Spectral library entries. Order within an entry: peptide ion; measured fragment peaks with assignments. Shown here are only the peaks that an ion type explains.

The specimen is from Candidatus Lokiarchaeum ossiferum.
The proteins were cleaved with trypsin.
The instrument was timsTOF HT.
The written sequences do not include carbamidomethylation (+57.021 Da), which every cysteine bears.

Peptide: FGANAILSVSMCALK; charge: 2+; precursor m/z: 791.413
299.173   53 "internal NAI" / 373.149   56 "b4-17" / 390.178   123 "b4" / 433.216   105 "a5" / 444.191   171 "b5-17" / 461.214   282 "b5" / 491.263   142 "y4" / 546.302   149 "a6" /
557.277   147 "b6-17" / 574.298   337 "b6" / 622.301   103 "y5" / 659.382   55 "a7" / 670.349   97 "b7-17" / 687.387   150 "b7" / 709.334   322 "y6" / 709.355   72 "y14-17^2" /
782.403   62 "precursor-18^2" / 808.403   271 "y7" / 895.437   629 "y8" / 1008.522   999 "y9" / 1121.605   481 "y10" / 1192.647   50 "y11"
Confidence in the match: confident

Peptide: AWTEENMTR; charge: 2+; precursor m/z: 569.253
258.123   93 "b2" / 440.700   41 "y7^2" / 521.248   167 "y4" / 533.740   48 "y8^2" / 560.246   245 "precursor-18^2" / 650.296   312 "y5" / 779.334   335 "y6" / 880.383   999 "y7"
Confidence in the match: confident

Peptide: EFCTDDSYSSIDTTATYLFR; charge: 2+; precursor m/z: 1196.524
435.271   999 "y3" / 437.150   256 "b3" / 653.221   286 "b5" / 699.382   802 "y5" / 770.421   815 "y6" / 855.286   280 "b7" / 871.461   286 "y7" / 972.512   453 "y8" /
1000.339   346 "b8-18" / 1018.338   321 "b8" / 1087.542   738 "y9" / 1088.542   741 "y9 13C" / 1200.639   910 "y10"
Confidence in the match: confident

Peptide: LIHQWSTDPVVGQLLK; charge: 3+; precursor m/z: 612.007
364.234   74 "b3" / 383.206   226 "b6^2" / 427.280   638 "y8^2" / 484.787   82 "y9^2" / 492.293   332 "b4" / 539.768   190 "b9^2" / 558.366   90 "y5" / 638.838   92 "b11^2" /
657.432   852 "y6" / 678.368   143 "b5" / 747.395   137 "b6-18" / 756.499   239 "y7" / 765.404   999 "b6" / 853.552   490 "y8" / 981.478   556 "b8"
Confidence in the match: confident